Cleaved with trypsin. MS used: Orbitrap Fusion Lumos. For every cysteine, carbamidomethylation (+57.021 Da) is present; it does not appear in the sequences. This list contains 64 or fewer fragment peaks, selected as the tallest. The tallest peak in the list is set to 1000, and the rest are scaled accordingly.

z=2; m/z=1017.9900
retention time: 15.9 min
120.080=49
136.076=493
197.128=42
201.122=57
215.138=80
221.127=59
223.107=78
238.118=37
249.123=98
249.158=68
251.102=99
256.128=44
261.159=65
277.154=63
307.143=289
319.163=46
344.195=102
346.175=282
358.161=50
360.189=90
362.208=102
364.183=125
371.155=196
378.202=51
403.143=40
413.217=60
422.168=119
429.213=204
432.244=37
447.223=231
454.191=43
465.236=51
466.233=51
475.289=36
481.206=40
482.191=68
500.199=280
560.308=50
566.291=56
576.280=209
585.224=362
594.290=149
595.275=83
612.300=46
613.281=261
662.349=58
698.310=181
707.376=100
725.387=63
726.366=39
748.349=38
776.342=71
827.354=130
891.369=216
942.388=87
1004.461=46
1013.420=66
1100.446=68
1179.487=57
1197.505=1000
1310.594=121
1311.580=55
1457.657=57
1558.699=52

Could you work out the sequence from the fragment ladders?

With m/z 1017.9900 and charge 2+, the precursor has a neutral mass of 2033.965 Da.

y series, C-terminal end first, starting from the mass of water plus a proton (19.018):
y2 307.143: +288.125 = a gap that may be C(+57.02) + K (this step gives no order)
y3 422.168: +115.025 = D
y4 585.224: +163.056 = Y
y5 698.310: +113.086 = L/I
y6 827.354: +129.044 = E
y7 942.388: +115.034 = D
y8 1013.420: +71.032 = A
y9 1100.446: +87.026 = S
y10 1197.505: +97.059 = P
y11 1310.594: +113.089 = L/I
y12 1457.657: +147.063 = F
y13 1558.699: +101.042 = T
MH+ - last y ion: 476.27 = a gap of unknown composition

Start at 1.007 (a proton) and follow the b series from the N-terminus:
b2 201.122: +200.115 = a gap that may be L/I + S, or T + V (this step gives no order)
b3 364.183: +163.061 = Y
b? 725.387: +361.204 = a gap of unknown composition

From b 364.183, y 1558.699 and the neutral mass: 113.10 = L/I

Sequence with mass gaps: [gap 200.115]YLTFLPSADELYD[gap 288.125]. Each L may be isoleucine.

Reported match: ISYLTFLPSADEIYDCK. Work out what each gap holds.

The gap of 200.115 is IS, calculated 200.116.
The gap of 288.125 is C[Carbamidomethyl]K, calculated 288.126.
Total: 2033.966 Da calculated, 2033.965 Da from the precursor.

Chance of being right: 99%
Peak labels: [(1197.505, "y10"), (136.076, "imm(Y)"), (585.224, "y4"), (307.143, "y2"), (346.175, "b3-H2O"), (500.199, "internal-PSADE"), (613.281, "internal-PSADEI"), (371.155, "internal-PSAD"), (698.310, "y5"), (827.354, "y6"), (364.183, "b3"), (1310.594, "y11"), (422.168, "y3"), (344.195, "internal-LTF-H2O"), (362.208, "internal-LTF"), (707.376, "b6-H2O"), (251.102, "internal-SY"), (249.123, "internal-TF"), (360.189, "internal-YLT-H2O"), (942.388, "y7"), (215.138, "internal-LT"), (223.107, "internal-SY-CO"), (249.158, "internal-YL-CO"), (1100.446, "y9"), (1013.420, "y8"), (261.159, "internal-FL"), (277.154, "internal-YL"), (725.387, "b6"), (221.127, "internal-TF-CO"), (1457.657, "y12"), (1179.487, "y10-H2O"), (201.122, "b2"), (1558.699, "y13"), (378.202, "internal-YLT"), (358.161, "internal-DEI"), (560.308, "b5-H2O"), (120.080, "imm(F)"), (256.128, "internal-PSA"), (197.128, "internal-LT-H2O"), (403.143, "internal-SADE"), (238.118, "internal-PSA-H2O"), (475.289, "internal-LTFL")]